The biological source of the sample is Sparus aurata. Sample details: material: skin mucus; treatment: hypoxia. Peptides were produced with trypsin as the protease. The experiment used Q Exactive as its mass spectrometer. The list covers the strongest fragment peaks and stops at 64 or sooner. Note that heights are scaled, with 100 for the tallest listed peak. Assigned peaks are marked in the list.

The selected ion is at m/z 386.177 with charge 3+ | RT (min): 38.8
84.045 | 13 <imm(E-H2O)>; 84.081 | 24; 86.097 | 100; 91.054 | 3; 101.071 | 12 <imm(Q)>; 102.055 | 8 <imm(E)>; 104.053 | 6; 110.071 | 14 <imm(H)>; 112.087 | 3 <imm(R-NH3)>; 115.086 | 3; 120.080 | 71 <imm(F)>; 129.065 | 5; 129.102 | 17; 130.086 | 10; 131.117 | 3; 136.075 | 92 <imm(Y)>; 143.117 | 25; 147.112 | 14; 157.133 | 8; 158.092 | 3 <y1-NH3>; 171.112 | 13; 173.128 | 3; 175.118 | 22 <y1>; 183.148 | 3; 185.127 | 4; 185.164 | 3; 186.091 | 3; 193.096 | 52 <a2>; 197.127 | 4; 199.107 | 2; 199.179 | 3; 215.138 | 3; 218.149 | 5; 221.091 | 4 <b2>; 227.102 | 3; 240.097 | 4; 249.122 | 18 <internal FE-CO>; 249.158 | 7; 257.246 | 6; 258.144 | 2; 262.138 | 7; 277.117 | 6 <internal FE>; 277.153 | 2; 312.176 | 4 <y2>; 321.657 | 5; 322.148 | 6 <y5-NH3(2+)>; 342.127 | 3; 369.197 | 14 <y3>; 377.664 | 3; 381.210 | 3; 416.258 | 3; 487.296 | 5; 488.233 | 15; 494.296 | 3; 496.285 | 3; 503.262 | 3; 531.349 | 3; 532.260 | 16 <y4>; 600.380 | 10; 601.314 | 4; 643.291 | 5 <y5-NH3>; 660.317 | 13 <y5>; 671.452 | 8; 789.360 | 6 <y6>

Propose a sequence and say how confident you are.
* GYFEQYGHR [almost certain, 99%]